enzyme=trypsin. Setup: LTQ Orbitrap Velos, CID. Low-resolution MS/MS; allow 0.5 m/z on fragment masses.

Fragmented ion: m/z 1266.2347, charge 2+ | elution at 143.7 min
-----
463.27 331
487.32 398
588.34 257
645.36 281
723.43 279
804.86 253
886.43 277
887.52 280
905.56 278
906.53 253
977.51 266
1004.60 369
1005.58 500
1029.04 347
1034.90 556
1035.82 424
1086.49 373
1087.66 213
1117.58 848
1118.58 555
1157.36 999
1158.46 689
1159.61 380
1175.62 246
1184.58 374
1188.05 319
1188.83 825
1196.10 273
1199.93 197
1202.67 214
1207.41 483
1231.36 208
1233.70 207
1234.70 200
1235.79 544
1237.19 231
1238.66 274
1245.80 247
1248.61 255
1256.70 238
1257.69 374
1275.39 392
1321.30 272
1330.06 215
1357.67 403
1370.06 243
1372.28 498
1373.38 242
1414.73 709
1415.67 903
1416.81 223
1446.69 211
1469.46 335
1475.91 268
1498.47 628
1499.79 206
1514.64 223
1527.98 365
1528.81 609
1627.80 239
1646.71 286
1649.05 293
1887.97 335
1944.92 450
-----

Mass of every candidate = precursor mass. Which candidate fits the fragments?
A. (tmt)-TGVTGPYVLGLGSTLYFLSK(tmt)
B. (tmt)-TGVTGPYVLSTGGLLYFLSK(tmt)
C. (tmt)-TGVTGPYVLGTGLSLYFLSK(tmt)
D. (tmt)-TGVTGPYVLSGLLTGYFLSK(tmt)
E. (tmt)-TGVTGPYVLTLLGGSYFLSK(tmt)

Candidate C: (tmt)-TGVTGPYVLGTGLSLYFLSK(tmt).

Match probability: 0.99
Ions assigned:
| m/z | ion |
|---|---|
| 463.27 | y2 |
| 723.43 | y4 |
| 886.43 | y5 |
| 1086.49 | y7 |
| 1199.93 | y8 |
| 1256.70 | y9 |
| 1357.67 | y10 |
| 1414.73 | y11 |
| 1527.98 | y12 |
| 487.32 | b3 |
| 588.34 | b4 |
| 645.36 | b5 |
| 905.56 | b7 |
| 1004.60 | b8 |
| 1117.58 | b9 |
| 1238.66 | y9-H2O |
| 887.52 | b7-H2O |
| 1514.64 | b14-H2O |
| 1627.80 | b15-H2O |
| 1087.66 | y7+i |
| 1118.58 | b9+i |